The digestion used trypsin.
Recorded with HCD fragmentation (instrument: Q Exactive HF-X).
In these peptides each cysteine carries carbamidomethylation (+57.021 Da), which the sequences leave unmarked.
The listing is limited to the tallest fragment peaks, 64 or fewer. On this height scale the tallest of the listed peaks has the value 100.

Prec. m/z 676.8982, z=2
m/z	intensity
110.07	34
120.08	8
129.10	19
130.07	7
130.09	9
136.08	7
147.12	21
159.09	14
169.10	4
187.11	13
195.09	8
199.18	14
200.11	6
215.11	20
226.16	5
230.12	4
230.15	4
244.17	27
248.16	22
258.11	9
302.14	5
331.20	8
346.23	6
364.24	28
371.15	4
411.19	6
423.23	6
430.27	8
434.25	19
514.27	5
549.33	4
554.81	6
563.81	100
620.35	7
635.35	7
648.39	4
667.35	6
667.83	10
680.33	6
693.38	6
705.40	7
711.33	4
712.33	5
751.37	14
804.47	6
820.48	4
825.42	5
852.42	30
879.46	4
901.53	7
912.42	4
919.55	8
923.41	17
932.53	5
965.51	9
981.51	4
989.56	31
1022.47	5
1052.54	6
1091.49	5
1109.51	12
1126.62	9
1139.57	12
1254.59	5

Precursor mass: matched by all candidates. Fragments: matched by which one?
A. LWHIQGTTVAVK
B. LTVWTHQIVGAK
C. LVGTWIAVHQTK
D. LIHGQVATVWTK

It's D: LIHGQVATVWTK. Tally of matched b and y ions: 2 for A, 2 for B, 3 for C and 14 for D.

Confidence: 0.99
Identified fragments: immonium H (110.07); y1-H2O (129.10); y1-NH3 (130.09); y1 (147.12); immonium W (159.09); int HG (195.09); a2 (199.18); y2-H2O (230.15); y2 (248.16); b3-H2O (346.23); b3 (364.24); y3 (434.25); b5 (549.33); y10-H2O^2+ (554.81); y10^2+ (563.81); y11^2+ (620.35); b6 (648.39); y6 (705.40); y7 (804.47); b8 (820.48); b9-H2O (901.53); b9 (919.55); y8 (932.53); y9 (989.56); y10 (1126.62)
Likely also present: ERLDYMDVSPK (2+), giving y2 (244.17); y3 (331.20); y4 (430.27); b4 (514.27); b7 (923.41); b8 (1022.47); b9 (1109.51)